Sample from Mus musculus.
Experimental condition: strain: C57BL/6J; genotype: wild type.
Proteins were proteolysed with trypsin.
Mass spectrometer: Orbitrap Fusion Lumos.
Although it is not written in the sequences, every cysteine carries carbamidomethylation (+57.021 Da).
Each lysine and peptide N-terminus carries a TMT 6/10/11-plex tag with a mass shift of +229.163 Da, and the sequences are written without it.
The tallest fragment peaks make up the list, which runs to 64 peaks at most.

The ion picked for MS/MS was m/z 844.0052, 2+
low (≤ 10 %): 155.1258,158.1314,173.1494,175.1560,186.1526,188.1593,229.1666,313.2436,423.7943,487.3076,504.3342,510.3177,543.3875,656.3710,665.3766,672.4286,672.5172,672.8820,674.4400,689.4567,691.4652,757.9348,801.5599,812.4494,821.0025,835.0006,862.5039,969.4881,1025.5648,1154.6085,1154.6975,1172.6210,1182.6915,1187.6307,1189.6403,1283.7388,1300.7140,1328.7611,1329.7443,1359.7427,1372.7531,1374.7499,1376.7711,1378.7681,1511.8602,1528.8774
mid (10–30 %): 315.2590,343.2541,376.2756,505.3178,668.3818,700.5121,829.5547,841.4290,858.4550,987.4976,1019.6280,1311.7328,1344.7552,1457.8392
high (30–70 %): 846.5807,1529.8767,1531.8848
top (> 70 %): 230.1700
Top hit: IKEW[Trp->Kynurenin]YEK (prob. 0.90)
Chemical formula: C71[13C]12H130N13[15N]3O20 | Calculated mass: 1685.9961 Da | Error: -0.1 ppm | Explained intensity: 54% | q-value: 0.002 | Neutral mass: 1685.996 Da | Order taken from the database: none
Marked peaks:
- 376.2756: y1
- 505.3178: y2
- 668.3818: y3
- 858.4550: y4
- 987.4976: y5
- 1344.7552: y6
- 672.8820: y6^2
- 343.2541: b1
- 700.5121: b2
- 829.5547: b3
- 1019.6280: b4
- 510.3177: b4^2
- 1182.6915: b5
- 1311.7328: b6
- 656.3710: b6^2
- 487.3076: y2-H2O
- 841.4290: y4-NH3
- 969.4881: y5-H2O
- 315.2590: a1
- 672.5172: a2
- 801.5599: a3
- 1154.6975: a5
- 1283.7388: a6
- 835.0006: prec-H2O^2
- 230.1700: cleaved tag